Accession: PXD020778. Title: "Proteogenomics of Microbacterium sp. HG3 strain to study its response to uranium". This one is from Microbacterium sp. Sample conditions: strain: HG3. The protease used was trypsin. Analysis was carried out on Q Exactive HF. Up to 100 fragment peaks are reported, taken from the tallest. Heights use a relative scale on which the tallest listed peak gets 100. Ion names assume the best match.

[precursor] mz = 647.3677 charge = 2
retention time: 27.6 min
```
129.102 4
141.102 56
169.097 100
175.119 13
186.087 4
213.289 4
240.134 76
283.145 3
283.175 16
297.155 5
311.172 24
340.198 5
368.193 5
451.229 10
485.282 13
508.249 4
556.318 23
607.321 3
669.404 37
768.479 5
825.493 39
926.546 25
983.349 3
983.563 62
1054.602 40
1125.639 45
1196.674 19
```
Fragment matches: a2 141.102; b2 169.097; y1 175.119; int AGG 186.087; b3 240.134; a4 283.175; b4 311.172; a5 340.198; b5 368.193; b6-H2O 451.229; y5 485.282; b7-H2O 508.249; y6 556.318; b8-H2O 607.321; y7 669.404; y8 768.479; y9 825.493; y10 926.546; y11 983.563; y12 1054.602; y13 1125.639; y14 1196.674
ID: PAAAGTGVIAGGPVR
ID confidence: firm, 99%
Runners-up: none in contention
Modified residues: none
Chemical formula: C56H96N18O17
Cleavages seen: 11 of 14
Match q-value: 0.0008
Neutral mass: 1292.721 Da
Order not fixed by the main ion series: G11-V14